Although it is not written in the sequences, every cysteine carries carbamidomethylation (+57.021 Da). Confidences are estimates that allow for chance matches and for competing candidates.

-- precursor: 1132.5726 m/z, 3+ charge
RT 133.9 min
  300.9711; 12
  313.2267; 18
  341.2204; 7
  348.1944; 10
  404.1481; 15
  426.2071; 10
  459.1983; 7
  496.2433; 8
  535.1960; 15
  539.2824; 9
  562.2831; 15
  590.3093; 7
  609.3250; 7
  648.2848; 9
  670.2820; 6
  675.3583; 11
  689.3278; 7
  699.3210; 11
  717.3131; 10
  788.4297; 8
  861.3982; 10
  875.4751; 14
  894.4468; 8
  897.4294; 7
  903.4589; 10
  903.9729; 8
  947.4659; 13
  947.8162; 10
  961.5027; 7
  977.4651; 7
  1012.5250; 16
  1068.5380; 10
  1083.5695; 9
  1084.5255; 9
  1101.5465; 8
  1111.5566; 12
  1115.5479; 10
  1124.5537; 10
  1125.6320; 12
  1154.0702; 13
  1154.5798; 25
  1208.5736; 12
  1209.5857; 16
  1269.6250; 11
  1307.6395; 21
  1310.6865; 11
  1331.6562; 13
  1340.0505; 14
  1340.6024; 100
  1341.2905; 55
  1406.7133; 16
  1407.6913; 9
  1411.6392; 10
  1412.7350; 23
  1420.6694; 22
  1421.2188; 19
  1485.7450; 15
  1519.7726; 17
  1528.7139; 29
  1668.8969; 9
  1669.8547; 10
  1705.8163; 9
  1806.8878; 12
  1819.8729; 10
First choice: VGALSECPFQGDESIHSAVTNALHSILGEQTK
Assignment confidence: 90%
Molecular formula: C145H231N41O51S; Precursor error: +14.6 ppm; Bond coverage: 12 of 31; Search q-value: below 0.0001; Source protein: Thrombospondin-3 (THBS3, P49746); Location: 198-229; Species: Homo sapiens; Order taken from the database: V1-L4, S5-C7, P8-Q10, G11-I15, S17-T20, N21-A22, G28-K32
Assignments: 562.2831 (y5) | 675.3583 (y6 +L) | 788.4297 (y7 +I) | 875.4751 (y8 +S) | 1012.5250 (y9 +H) | 1125.6320 (y10 +L) | 1310.6865 (y12 +NA) | 1668.8969 (y16) | 903.4589 (y17^2 +H) | 1154.0702 (y22^2) | 341.2204 (b4) | 717.3131 (b7 +SEC) | 590.3093 (y11-NH3^2) | 894.4468 (y17-H2O^2) | 1209.5857 (y23-NH3^2) | 1331.6562 (y25-NH3^2) | 1411.6392 (y26-NH3^2) | 539.2824 (b6-H2O) | 699.3210 (b7-H2O) | 1154.5798 (y22^2 13C)

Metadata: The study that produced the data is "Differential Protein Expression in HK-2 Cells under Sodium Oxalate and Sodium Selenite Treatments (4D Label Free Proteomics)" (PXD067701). The specimen is from Homo sapiens. Recorded for this sample: strain: HK-2; material: cells. The protease here was trypsin. Instrument = Q Exactive; fragmentation = HCD.